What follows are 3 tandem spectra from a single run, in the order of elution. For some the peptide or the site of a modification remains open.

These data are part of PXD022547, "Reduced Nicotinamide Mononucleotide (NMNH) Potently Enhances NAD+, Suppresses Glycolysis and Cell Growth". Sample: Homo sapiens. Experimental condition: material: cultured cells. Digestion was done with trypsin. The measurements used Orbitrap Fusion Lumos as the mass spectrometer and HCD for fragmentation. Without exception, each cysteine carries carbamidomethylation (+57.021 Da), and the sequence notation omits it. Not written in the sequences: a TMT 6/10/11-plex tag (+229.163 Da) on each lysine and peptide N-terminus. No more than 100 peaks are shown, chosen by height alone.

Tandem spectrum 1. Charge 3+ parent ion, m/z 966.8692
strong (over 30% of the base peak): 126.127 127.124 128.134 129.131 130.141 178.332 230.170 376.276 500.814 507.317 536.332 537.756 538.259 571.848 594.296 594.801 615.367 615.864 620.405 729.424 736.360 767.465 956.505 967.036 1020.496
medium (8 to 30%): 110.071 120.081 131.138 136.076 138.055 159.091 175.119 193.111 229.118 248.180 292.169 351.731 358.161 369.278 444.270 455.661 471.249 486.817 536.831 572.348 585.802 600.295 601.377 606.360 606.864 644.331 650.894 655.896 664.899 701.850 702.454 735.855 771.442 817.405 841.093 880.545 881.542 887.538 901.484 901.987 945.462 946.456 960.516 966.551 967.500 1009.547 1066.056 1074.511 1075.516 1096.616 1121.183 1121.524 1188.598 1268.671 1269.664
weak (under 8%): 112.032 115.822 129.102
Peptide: unidentified

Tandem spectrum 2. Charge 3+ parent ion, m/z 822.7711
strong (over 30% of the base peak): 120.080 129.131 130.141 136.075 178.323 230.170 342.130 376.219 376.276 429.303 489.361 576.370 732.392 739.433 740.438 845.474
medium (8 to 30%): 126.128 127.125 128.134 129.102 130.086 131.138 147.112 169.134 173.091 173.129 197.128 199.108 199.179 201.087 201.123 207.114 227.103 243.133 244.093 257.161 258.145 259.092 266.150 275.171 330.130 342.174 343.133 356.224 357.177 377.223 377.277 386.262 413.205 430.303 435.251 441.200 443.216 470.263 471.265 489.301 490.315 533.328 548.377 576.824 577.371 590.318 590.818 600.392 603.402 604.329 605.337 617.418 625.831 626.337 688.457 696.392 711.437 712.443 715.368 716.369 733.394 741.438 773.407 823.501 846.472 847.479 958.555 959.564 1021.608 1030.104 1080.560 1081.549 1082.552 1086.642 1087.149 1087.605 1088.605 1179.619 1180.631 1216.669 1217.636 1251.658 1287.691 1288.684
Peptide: not identified

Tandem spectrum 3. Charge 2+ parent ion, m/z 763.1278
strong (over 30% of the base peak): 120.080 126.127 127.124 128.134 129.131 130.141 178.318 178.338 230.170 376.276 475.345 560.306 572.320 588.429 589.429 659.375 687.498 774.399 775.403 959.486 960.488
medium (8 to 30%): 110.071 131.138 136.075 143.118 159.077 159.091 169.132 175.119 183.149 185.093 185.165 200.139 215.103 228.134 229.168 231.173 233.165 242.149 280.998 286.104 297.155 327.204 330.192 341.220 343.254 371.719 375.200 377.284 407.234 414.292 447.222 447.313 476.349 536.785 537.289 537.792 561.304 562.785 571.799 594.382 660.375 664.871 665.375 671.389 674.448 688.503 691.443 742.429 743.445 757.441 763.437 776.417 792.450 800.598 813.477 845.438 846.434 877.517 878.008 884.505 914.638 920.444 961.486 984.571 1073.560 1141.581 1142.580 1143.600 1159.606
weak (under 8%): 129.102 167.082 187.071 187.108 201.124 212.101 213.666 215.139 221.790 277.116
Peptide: unassigned